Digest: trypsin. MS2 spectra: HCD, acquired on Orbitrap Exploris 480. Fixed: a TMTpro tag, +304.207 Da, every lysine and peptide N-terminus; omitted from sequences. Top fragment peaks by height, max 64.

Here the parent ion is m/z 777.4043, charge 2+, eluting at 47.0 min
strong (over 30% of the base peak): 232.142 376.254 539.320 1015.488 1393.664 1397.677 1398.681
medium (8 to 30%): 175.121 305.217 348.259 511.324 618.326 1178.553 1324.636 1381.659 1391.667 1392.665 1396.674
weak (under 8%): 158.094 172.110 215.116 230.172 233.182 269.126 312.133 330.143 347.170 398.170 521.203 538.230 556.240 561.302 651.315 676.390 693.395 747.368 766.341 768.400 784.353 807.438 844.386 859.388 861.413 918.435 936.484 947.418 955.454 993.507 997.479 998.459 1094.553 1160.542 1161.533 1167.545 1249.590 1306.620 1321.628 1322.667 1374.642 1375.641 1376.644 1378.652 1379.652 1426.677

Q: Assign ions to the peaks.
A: y1 175.12, y2 232.14, y3 347.17, y5 561.30, y6 618.33, y7 747.37, y8 861.41, y9 918.44, y10 1015.49, y11 1178.55, b1 376.25, b2 539.32, b4 693.40, b5 807.44, b6 936.48, b7 993.51, b8 1094.55, b10 1322.67, y1-NH3 158.09, y2-NH3 215.12, y3-NH3 330.14, y8-NH3 844.39, y10-H2O 997.48, y10-NH3 998.46, y11-H2O 1160.54, y11-NH3 1161.53, a1 348.26, a2 511.32, parent-H2O^2 768.40, int(PGN) 269.13, int(PGNE) 398.17, int(PGNEGT) 556.24, intact tag 305.22

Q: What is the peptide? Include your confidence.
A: AYPGNEGTIDGR [0.99]

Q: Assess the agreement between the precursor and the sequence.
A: By calculation the m/z is 777.3976, which means an error of +8.6 ppm.

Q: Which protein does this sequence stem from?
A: Uncharacterized protein KIAA0930 homolog (Q3UE31), residues 60 to 71; the same sequence is also encoded elsewhere (other genes: 2).